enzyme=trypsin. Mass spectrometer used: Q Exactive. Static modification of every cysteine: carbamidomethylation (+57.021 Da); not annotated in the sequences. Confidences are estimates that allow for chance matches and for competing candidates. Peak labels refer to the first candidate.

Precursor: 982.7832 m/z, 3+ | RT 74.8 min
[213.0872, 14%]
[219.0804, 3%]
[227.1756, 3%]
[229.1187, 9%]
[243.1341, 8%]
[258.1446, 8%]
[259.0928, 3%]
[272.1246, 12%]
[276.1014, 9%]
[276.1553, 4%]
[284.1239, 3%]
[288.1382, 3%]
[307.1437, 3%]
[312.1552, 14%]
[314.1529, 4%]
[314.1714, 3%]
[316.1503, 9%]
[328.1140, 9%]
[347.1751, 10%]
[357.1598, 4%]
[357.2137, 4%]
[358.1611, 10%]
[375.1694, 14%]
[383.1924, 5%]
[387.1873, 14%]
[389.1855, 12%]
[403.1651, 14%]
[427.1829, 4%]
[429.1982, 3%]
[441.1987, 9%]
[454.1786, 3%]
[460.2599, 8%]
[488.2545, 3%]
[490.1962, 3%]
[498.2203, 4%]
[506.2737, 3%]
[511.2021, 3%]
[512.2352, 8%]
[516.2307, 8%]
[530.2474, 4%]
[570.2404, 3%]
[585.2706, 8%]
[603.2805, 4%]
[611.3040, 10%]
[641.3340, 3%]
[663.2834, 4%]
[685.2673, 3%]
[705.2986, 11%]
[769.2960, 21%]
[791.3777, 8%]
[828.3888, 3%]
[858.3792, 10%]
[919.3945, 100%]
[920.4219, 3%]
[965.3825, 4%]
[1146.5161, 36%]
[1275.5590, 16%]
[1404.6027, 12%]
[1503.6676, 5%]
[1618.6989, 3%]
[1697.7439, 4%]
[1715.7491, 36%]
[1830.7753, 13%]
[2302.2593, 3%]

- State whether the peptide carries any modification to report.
  None to report.

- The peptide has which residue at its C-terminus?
  Lysine, K.

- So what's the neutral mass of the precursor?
  From (m/z − 1.00728) × 3 we get 2945.328 Da.

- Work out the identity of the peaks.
  y(2) 276.1553; y(5) 663.2834; y(6) 791.3777; y(7) 920.4219; y(9) 1146.5161; y(10) 1275.5590; y(11) 1404.6027; y(12) 1503.6676; y(13) 1618.6989; y(14) 1715.7491; y(14)(2+) 858.3792; y(15) 1830.7753; b(4) 389.1855; b(5) 488.2545; b(6) 603.2805; y(2)-18 258.1446; y(3)-18 387.1873; y(4)-18 516.2307; y(14)-18 1697.7439; b(3)-18 314.1529; b(6)-18 585.2706; a(5) 460.2599; int. GVD 272.1246; int. SMG 276.1014; int. MGV 288.1382; int. VDP 312.1552; int. LEA 314.1714; int. TVD 316.1503; int. DPD 328.1140; int. DLE 358.1611; int. SMGV 375.1694; int. MGVD 403.1651; int. VDPD 427.1829; int. DLEA 429.1982; int. PDVE 441.1987; int. PDVEE 570.2404

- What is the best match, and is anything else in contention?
  LSMGVDLEATVDPDVEEPEEKEEEEK (99%)

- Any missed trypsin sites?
  1, on the C-terminal side of K21.

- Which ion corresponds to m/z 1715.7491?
  The signal at m/z 1715.7491 is annotated y(14): the last 14 residues (PDVEEPEEKEEEEK), charge 1+.